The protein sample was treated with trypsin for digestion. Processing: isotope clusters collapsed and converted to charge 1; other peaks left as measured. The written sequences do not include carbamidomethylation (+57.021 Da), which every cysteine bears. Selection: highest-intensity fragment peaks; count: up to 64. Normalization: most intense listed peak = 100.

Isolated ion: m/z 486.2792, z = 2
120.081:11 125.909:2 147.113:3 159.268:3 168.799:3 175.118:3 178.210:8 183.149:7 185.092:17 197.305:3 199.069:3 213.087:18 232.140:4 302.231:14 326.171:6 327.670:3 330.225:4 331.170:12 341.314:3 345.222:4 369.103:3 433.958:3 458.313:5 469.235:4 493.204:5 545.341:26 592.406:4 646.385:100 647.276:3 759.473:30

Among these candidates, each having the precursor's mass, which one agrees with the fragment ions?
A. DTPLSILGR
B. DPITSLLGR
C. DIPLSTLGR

B fits best.

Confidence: firm
What each peak is:
175.118 y1
232.140 y2
345.222 y3
458.313 y4
545.341 y5
646.385 y6
759.473 y7
213.087 b2
326.171 b3
185.092 a2